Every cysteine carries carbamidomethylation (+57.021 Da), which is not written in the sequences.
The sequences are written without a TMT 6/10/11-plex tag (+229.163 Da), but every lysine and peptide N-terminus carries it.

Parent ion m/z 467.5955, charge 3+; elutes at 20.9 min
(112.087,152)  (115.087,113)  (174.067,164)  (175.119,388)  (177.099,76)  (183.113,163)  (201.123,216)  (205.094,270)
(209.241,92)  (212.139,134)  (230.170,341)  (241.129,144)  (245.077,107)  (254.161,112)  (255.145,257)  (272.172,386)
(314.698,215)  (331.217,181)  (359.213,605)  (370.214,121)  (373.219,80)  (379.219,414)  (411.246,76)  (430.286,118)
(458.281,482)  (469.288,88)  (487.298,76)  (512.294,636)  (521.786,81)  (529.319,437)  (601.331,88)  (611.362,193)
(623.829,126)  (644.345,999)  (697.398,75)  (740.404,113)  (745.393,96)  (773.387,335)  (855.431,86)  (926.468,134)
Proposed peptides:
1. EVADEVTRPR (confidence 99%)
PTMs: only the fixed ones | Monoisotopic mass: 1399.7622 Da | Error: +1.7 ppm | Share of listed intensity explained: 83% | Cleavages seen: 7 of 9 | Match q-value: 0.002 | Protein: DNA replication licensing factor MCM5 (MCM5, P33992)
Marked peaks:
(112.087,152)(imm R-NH3)  (115.087,113)(unknown)  (174.067,164)(unknown)  (175.119,388)(y1)  (177.099,76)(unknown)  (183.113,163)(int. VT-H2O)  (201.123,216)(int. VT)  (205.094,270)(unknown)
(209.241,92)(unknown)  (212.139,134)(unknown)  (230.170,341)(tag ion)  (241.129,144)(unknown)  (245.077,107)(int. DE)  (254.161,112)(y2-H2O)  (255.145,257)(y2-NH3)  (272.172,386)(y2)
(314.698,215)(y5++)  (331.217,181)(a1)  (359.213,605)(b1)  (370.214,121)(y6-H2O++)  (373.219,80)(unknown)  (379.219,414)(y6++)  (411.246,76)(y3-NH3)  (430.286,118)(a2)
(458.281,482)(b2)  (469.288,88)(unknown)  (487.298,76)(unknown)  (512.294,636)(y4-NH3)  (521.786,81)(y9++)  (529.319,437)(b3)  (601.331,88)(unknown)  (611.362,193)(y5-NH3)
(623.829,126)(unknown)  (644.345,999)(b4)  (697.398,75)(unknown)  (740.404,113)(y6-NH3)  (745.393,96)(a5)  (773.387,335)(b5)  (855.431,86)(y7-NH3)  (926.468,134)(y8-NH3)

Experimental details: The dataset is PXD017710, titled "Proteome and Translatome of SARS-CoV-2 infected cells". Biological source: Homo sapiens. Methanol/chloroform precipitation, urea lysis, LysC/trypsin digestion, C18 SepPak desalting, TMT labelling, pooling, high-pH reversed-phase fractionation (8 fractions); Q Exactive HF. Recorded for this sample: run type: fraction series; material: cells; fraction: 1. The digestion used trypsin. Instrument: Q Exactive HF (fragmentation by HCD).